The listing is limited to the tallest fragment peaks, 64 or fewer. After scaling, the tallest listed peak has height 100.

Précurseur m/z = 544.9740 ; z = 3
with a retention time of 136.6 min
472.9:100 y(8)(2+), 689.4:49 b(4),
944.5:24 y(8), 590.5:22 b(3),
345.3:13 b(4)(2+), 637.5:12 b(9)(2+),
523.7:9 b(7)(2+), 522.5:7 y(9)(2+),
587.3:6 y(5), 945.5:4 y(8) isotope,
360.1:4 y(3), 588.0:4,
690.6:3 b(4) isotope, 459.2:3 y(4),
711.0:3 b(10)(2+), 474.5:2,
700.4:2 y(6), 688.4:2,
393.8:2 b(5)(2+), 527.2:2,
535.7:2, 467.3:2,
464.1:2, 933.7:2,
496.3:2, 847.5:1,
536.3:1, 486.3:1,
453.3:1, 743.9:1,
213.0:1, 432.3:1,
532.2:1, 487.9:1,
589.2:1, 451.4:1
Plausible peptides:
1. [+304.2071]-DGIVPFLQVFGH, 99%
Chemical formula: C72[13C]7H118N16[15N]2O19; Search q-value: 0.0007; Protein: Solute carrier family 12 member 5 (Slc12a5, Q91V14); Organism: Mus musculus; Order not fixed by the main ion series: D1-I3, G11-H12

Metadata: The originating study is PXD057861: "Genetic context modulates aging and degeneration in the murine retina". Sample source (organism): Mus musculus. Experimental condition: material: retina; mixed conditions: nine mouse strains at 4, 12 and 18 months, both sexes, plus pooled carrier channel. Enzyme used for proteolysis: trypsin. The mass spectrometer used was Orbitrap Eclipse, with CID as the fragmentation method. Low-resolution MS/MS; allow 0.5 m/z on fragment masses.